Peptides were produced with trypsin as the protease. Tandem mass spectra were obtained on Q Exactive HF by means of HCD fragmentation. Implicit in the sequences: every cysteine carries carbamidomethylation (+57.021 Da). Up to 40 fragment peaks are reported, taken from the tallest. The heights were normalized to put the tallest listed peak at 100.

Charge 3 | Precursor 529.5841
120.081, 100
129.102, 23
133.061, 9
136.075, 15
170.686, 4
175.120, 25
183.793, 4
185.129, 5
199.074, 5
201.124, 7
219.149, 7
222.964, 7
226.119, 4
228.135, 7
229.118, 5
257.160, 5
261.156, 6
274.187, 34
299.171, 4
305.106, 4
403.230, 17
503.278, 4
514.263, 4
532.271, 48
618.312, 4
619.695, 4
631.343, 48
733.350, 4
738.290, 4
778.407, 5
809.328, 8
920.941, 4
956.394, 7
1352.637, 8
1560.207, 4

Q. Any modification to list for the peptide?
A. Modifications to report: none.

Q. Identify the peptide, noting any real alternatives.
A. YKDSEDAFVEEVR (confidence 98%)

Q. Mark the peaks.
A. 120.081 = Imm-F; 136.075 = Imm-Y; 175.120 = y(1); 201.124 = int. VE-CO; 229.118 = int. VE; 257.160 = y(2)-NH3; 274.187 = y(2); 403.230 = y(3); 514.263 = y(4)-H2O; 532.271 = y(4); 631.343 = y(5); 738.290 = b(6); 778.407 = y(6); 809.328 = b(7); 956.394 = b(8)